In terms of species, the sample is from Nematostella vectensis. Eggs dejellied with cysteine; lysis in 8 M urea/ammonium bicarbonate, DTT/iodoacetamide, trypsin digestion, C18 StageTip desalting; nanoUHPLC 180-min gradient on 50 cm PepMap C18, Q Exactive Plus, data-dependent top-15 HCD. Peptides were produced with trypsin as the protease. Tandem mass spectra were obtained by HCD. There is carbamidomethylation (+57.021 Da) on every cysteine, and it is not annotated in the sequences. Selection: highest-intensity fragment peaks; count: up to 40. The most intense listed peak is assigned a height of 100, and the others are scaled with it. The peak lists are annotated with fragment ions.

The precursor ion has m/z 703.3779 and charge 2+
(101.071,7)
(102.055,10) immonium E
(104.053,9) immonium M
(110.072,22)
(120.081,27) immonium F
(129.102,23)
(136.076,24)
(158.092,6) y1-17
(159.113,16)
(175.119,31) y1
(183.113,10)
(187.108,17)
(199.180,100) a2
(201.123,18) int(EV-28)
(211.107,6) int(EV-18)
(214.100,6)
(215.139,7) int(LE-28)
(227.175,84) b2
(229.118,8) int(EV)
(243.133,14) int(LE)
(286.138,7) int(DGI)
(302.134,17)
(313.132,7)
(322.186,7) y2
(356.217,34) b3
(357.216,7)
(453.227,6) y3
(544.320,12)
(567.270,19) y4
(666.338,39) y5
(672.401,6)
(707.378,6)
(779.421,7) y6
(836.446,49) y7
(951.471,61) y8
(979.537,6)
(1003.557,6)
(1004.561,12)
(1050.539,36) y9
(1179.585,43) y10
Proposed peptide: LLEVDGIVNMFR
Match confidence: 99%
Also possible: none in contention
Modified residues: none
Calculated monoisotopic mass: 1404.7435 Da
Matched intensity: 75%
Bonds covered: 10 of 11
Observed mass: 1404.741 Da
Stretches of unproven order: none